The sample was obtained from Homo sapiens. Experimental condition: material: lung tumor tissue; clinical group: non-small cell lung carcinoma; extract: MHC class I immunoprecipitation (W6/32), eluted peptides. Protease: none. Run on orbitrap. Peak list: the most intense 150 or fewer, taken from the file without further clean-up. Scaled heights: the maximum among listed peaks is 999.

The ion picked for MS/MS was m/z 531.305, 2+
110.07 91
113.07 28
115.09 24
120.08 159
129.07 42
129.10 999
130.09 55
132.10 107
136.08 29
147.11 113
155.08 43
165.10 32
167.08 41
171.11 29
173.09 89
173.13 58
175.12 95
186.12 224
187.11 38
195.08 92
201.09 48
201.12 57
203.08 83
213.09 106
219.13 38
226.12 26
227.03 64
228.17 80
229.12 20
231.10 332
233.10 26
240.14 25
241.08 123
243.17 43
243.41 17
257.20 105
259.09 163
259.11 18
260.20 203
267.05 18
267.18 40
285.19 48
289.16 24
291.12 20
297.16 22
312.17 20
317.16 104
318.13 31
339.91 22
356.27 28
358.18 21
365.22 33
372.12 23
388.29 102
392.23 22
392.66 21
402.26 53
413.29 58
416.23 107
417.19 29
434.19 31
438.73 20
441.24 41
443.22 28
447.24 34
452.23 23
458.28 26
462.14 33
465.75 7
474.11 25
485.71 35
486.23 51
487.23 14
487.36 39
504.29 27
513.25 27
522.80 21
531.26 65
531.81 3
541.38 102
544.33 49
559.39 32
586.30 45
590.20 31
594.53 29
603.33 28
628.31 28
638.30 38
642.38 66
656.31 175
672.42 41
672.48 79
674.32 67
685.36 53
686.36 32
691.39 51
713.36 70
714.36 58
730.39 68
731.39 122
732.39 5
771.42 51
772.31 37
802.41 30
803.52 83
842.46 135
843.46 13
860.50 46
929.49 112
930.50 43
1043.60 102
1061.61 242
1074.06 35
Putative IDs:
- EEMGKVKKI (secure)
Mods: none | Backbone bonds with an ion: 6 of 8 | Protein: UMP-CMP kinase (CMPK1, P30085) | Precursor neutral mass: 1060.595 Da
What each peak is: y1 132.10, y2 260.20, y3 388.29, y4 487.36, y6 672.48, y7 803.52, y7++ 402.26, b2 259.09, b6 674.32, b7 802.41, b8 930.50, y2-NH3 243.17, b2-H2O 241.08, b3-H2O 372.12, b6-H2O 656.31, a2 231.10, precursor 1061.61, internal-GKV 285.19, internal-MGK 317.16, internal-KVK 356.27, internal-GKVK 413.29, internal-MGKV 416.23